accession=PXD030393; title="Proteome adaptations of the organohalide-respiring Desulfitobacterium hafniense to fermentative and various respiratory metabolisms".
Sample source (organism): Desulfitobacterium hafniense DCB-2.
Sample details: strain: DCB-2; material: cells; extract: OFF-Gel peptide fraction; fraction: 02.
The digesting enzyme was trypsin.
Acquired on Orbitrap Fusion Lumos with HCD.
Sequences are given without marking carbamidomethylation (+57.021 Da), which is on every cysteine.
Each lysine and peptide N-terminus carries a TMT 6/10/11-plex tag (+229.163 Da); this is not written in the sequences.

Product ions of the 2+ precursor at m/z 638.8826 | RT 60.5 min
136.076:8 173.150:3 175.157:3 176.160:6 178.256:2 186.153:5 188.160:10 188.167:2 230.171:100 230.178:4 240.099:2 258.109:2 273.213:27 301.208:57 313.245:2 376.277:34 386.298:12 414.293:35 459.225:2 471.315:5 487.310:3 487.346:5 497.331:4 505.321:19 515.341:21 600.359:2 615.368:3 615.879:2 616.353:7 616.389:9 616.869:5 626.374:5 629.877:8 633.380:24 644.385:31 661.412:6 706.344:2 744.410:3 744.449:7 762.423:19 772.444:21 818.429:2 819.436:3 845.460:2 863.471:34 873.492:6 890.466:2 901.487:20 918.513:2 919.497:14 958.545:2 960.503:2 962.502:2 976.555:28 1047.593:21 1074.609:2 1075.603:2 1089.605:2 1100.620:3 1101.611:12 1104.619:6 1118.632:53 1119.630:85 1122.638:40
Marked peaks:
y1 +K	376.277
y2 +E	505.321
y3 +Q	633.380
y4 +E	762.423
y5 +T	863.471
y6 +L	976.555
b1 +A	301.208
b2 +L	414.293
b3 +T	515.341
b4 +E	644.385
b5 +Q	772.444
b6 +E	901.487
y2-H2O	487.310
y3-H2O	615.368
y3-NH3	616.353
y4-H2O	744.410
y5-H2O	845.460
y6-H2O	958.545
b3-H2O	497.331
b4-H2O	626.374
a1	273.213
a2	386.298
a3	487.346
a4	616.389
a5	744.449
a6	873.492
parent-H2O++	629.877
int EQ-H2O	240.099
int EQ	258.109
cleaved tag	230.171
Proposed sequence: ALTEQEK [high, 99%]
Precursor mass error: +5.2 ppm | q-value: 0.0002 | Protein's organism: Desulfitobacterium hafniense | Precursor neutral mass: 1275.751 Da | Order not fixed by the main ion series: none